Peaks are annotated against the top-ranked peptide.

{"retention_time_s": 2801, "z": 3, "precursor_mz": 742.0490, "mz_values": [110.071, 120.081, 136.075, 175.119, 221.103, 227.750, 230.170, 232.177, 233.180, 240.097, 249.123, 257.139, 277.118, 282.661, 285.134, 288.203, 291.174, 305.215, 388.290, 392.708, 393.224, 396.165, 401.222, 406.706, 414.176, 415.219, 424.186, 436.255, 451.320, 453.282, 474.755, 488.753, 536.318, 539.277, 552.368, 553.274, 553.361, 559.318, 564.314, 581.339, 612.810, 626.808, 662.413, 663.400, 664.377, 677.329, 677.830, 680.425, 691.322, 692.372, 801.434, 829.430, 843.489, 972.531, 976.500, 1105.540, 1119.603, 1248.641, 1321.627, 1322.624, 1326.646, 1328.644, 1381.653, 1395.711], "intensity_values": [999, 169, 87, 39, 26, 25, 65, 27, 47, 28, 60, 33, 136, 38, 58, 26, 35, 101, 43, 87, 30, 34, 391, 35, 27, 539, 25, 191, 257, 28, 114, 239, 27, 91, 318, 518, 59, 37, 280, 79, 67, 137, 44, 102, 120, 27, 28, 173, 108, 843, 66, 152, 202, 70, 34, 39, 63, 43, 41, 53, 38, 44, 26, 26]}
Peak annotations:
  110.071 immonium H
  120.081 immonium F
  136.075 immonium Y
  249.123 int(FE-CO)
  257.139 int(HF-CO)
  277.118 int(FE)
  285.134 int(HF)
  305.215 tag ion
  396.165 int(HFE-H2O)
  406.706 b4-NH3²⁺
  414.176 int(HFE)
  415.219 b4²⁺
  424.186 int(FEF)
  436.255 b1
  451.320 y1
  488.753 b5²⁺
  536.318 a2
  552.368 y2
  553.274 b6²⁺
  564.314 b2
  626.808 b7²⁺
  662.413 y3-H2O
  663.400 y3-NH3
  664.377 a3
  680.425 y3
  692.372 b3
  801.434 a4
  829.430 b4
  843.489 y4
  972.531 y5
  976.500 b5
  1105.540 b6
  1119.603 y6
  1248.641 y7
  1381.653 b8
  1395.711 y8
Peptide: (tmtpro)-MQQHFEFEYQTK(tmtpro), 0.99
Modified residues: a TMTpro tag on the N-terminus and a TMTpro tag on K12 | Chemical formula: C89[13C]14H152N20[15N]4O28S | Theoretical neutral mass: 2223.1280 Da | Matched intensity: 78% | Bonds covered: 11 of 11 | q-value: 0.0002 | Source protein: Asparagine synthetase [glutamine-hydrolyzing] (ASNS, P08243) | Protein positions: 84-95 | Taxon: Homo sapiens | Order not fixed by the main ion series: none

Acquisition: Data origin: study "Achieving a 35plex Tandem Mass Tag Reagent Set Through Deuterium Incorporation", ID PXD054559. The sample under study is from Homo sapiens. Digest: trypsin. MS/MS fragmentation: HCD.